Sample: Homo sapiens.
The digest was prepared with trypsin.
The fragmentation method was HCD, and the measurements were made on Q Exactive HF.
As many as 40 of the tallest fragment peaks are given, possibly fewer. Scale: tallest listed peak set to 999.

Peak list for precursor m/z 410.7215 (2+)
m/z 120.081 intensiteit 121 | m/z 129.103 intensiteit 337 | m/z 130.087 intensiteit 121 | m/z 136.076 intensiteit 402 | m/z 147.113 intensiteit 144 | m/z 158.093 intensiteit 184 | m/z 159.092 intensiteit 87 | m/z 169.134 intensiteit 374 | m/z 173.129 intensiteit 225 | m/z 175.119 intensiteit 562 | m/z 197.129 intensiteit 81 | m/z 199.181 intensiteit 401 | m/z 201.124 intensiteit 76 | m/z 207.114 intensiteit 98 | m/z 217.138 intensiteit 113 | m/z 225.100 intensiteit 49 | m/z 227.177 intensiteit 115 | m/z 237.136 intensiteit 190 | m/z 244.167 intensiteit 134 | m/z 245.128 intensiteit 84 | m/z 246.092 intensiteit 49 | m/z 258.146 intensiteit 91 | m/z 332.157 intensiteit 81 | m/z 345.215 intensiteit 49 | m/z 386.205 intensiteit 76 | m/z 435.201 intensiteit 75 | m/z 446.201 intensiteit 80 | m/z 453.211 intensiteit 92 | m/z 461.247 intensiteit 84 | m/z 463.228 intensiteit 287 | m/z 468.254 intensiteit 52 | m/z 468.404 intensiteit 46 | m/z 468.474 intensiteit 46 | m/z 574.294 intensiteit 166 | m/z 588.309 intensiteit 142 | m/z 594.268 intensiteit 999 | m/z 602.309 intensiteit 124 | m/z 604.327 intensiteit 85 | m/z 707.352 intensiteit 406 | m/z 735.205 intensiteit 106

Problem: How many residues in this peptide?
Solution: 7 residues.

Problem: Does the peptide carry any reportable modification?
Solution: No, none.

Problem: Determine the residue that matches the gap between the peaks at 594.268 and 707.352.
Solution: The interval measures 113.084 and matches leucine or isoleucine (L/I), residue mass 113.084.

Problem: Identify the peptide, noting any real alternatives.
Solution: ILMNSSR (98%)

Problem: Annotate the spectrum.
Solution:
| m/z | ion |
|---|---|
| 158.093 | y1-NH3 |
| 175.119 | y1 |
| 199.181 | a2 |
| 227.177 | b2 |
| 245.128 | y2-NH3 |
| 246.092 | int. MN |
| 332.157 | y3-NH3 |
| 446.201 | y4-NH3 |
| 463.228 | y4 |
| 594.268 | y5 |
| 707.352 | y6 |

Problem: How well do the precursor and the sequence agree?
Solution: Theoretical m/z = 410.7209, thus error = +1.4 ppm.

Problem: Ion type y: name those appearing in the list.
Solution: y1, y4, y5 and y6.